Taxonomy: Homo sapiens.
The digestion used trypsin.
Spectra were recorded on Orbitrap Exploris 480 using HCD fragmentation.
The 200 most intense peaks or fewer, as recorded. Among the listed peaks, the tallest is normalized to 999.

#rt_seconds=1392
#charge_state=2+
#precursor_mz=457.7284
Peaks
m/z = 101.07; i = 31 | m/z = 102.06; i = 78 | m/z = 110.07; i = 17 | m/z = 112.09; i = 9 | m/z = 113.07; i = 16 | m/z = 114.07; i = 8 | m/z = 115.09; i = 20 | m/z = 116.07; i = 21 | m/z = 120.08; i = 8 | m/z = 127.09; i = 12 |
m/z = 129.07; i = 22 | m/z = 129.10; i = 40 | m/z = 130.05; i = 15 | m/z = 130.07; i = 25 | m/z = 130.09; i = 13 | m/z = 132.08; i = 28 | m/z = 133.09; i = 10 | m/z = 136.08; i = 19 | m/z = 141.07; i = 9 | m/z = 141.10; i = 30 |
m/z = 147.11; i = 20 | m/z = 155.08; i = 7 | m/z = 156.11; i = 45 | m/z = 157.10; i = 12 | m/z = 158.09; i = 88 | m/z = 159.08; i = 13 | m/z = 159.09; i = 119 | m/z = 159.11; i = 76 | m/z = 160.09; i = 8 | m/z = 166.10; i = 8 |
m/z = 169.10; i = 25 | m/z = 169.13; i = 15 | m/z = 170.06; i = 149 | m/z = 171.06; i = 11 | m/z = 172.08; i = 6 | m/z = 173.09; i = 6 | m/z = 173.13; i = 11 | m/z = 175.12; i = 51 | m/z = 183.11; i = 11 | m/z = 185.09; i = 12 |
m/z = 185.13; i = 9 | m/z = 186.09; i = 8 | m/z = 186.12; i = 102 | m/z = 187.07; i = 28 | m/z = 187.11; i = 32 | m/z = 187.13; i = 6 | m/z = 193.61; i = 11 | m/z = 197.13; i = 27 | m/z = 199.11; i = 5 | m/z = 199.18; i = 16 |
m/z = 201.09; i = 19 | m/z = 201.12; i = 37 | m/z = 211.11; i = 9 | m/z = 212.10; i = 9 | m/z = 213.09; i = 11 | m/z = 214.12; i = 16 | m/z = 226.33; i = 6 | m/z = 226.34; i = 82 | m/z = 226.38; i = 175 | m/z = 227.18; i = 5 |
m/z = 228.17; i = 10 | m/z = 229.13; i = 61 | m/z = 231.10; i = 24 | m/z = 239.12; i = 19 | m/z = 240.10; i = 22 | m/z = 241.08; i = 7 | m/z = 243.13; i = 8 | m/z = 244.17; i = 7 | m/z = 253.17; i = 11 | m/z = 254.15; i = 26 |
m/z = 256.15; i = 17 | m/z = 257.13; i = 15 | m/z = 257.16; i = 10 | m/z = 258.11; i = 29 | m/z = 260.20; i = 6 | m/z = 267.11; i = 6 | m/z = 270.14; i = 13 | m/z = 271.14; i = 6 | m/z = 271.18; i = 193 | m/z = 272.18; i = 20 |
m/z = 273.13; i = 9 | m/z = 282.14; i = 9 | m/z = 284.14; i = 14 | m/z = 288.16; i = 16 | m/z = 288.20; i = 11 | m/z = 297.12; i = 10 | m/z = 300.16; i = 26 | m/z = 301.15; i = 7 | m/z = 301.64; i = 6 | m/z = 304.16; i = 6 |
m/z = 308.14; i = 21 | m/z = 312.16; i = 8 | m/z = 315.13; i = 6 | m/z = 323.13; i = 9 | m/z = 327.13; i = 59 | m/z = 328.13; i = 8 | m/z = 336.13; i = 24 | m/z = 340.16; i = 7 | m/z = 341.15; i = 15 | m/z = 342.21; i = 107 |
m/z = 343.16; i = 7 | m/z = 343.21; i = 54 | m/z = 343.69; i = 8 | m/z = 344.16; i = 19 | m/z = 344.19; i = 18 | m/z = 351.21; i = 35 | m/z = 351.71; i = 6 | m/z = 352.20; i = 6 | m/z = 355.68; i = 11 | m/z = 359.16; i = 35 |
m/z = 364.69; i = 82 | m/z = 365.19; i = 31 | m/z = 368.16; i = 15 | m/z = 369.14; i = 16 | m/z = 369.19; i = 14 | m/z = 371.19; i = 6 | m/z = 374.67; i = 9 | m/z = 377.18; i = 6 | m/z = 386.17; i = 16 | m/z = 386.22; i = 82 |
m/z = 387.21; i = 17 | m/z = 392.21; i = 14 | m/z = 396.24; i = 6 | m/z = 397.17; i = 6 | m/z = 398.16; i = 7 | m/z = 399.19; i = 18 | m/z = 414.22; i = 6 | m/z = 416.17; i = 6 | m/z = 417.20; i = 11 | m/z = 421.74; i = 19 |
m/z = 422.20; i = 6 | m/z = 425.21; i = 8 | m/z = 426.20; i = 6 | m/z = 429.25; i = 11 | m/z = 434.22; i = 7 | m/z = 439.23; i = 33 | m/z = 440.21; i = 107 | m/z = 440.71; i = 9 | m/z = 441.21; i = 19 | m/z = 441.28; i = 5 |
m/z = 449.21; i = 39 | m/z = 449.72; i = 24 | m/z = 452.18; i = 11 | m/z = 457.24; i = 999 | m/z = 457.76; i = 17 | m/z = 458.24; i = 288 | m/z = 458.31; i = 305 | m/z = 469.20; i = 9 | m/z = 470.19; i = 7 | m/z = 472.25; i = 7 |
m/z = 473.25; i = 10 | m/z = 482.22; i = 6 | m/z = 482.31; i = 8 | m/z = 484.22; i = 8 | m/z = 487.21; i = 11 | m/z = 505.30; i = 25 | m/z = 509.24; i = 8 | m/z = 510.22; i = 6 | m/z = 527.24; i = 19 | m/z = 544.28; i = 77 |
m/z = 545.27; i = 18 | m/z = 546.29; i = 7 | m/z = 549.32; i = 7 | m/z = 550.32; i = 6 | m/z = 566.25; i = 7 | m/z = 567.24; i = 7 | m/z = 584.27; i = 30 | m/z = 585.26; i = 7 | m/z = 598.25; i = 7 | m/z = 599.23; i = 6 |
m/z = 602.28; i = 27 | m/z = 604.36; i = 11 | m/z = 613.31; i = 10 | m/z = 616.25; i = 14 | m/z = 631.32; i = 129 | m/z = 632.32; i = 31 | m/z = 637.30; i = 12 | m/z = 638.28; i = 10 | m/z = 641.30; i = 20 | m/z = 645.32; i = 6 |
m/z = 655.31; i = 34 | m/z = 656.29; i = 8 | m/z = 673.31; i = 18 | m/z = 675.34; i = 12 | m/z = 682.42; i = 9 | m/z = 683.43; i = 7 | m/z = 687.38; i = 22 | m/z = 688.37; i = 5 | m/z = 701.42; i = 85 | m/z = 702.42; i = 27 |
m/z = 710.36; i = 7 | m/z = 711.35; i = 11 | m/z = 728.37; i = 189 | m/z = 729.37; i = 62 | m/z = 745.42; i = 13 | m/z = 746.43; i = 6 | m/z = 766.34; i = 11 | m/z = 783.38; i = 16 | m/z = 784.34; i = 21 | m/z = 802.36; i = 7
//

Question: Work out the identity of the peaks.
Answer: 175.12 = y1, 386.22 = y4, 193.61 = y4++, 544.28 = y6, 631.32 = y7, 728.37 = y8, 364.69 = y8++, 284.14 = b2, 158.09 = y1-NH3, 369.19 = y4-NH3, 613.31 = y7-H2O, 710.36 = y8-H2O, 711.35 = y8-NH3, 355.68 = y8-H2O++, 256.15 = a2, 449.21 = precursor-NH3++, 212.10 = internal PGG, 343.16 = internal PSGT, 440.21 = internal PSGTP, 112.09 = imm R-NH3, 159.09 = imm W, 160.09 = imm W M+1, 365.19 = y8++ M+1, 441.21 = internal PSGTP M+1, 632.32 = y7 M+1, 729.37 = y8 M+1

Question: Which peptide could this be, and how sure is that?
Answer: WPSGTPGGR
Match probability: 95%

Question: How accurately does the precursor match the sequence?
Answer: m/z calculated: 457.7276. Resulting error: +1.8 ppm.